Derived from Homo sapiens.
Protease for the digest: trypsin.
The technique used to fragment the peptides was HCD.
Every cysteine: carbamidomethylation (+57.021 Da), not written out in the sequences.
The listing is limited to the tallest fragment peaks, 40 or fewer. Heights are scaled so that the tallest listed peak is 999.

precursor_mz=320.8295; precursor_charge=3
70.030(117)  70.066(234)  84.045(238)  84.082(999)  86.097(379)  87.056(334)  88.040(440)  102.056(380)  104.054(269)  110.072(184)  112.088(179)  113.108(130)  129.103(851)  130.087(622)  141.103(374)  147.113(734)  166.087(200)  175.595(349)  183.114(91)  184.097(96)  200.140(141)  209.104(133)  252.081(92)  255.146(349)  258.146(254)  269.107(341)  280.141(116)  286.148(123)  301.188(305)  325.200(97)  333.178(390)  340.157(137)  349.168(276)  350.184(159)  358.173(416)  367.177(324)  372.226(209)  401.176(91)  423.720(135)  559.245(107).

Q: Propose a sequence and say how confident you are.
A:
1. NLREDGEK, 99%

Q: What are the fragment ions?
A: imm(K-NH3) 84.082 | y1-H2O 129.103 | y1 147.113 | y1-NH3 130.087 | imm(D) 88.040 | y6-H2O^2 358.173 | y3 333.178 | imm(E) 102.056 | imm(L/I) 86.097 | a1 87.056 | y6^2 367.177 | y2-H2O 258.146 | imm(E-H2O) 84.045 | imm(R-NH3) 112.088 | a2 200.140 | y7^2 423.720 | y5-H2O 559.245 | int. RED 401.176

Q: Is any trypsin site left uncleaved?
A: 1, C-terminal to R3.

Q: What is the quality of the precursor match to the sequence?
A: Theoretical m/z = 320.8297, thus error = -0.6 ppm.

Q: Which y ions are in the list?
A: y1, y3, y6 and y7.